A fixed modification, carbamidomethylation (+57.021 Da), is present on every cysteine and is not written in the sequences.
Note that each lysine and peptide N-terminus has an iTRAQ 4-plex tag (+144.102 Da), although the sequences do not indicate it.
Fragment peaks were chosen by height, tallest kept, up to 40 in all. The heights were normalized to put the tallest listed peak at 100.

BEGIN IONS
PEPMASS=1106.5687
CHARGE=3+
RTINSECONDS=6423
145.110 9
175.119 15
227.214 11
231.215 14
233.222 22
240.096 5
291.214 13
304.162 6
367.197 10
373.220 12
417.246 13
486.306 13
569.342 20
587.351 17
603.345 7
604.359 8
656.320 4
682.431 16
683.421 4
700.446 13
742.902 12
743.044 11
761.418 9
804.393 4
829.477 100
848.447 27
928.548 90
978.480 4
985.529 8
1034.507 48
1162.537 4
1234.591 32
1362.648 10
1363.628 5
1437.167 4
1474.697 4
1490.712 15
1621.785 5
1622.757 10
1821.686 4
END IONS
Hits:
1) IDLTIEVPSLSAAELMQQEAGESSASVLER, very strong, 99%
Mods: only the fixed ones; Theoretical neutral mass: 3316.6830 Da; Precursor error: +0.4 ppm; Residues the ladder does not order: I1-D2, I5-E6, P8-M16, E19-A20, G21-E22, S24-A25, S26-V27
Assignments:
whole tag	145.110
y1	175.119
y2	304.162
b2	373.220
y3	417.246
b3	486.306
b4-H2O	569.342
b4	587.351
y5	603.345
b5-H2O	682.431
y7	761.418
b6	829.477
y8	848.447
b7	928.548
y10	1034.507
y12	1234.591
y13	1362.648
y14	1490.712

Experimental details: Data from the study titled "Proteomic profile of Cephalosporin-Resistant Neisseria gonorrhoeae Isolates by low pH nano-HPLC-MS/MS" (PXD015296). Sample source (organism): Neisseria gonorrhoeae. Protease: trypsin. Note that the instrument was Q Exactive.